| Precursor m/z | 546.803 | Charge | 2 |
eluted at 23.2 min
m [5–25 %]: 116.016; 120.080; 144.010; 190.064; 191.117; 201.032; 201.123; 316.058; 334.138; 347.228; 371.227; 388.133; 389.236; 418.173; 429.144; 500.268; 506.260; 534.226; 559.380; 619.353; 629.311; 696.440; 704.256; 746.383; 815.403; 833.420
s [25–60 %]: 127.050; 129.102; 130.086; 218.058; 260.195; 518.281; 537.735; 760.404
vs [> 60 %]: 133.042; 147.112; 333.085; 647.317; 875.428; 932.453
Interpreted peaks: 129.102 (y1-H2O); 130.086 (y1-NH3); 147.112 (y1); 260.195 (y2); 347.228 (y3); 534.226 (b5); 559.380 (y5); 629.311 (b6-H2O); 647.317 (b6); 696.440 (y6); 746.383 (b7); 815.403 (b8-H2O); 833.420 (b8)
Peptide call: (pyro)-EVGEHLVSIK
Reliability: medium
Precursor neutral mass: 1091.591 Da

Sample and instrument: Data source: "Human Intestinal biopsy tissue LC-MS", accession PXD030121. The sample comes from Homo sapiens. Experimental condition: material: colon biopsy tissue; clinical group: severe ulcerative colitis; treatment: none (no infliximab history). Enzyme used for proteolysis: trypsin. Recorded with HCD fragmentation (instrument: Orbitrap Exploris 480).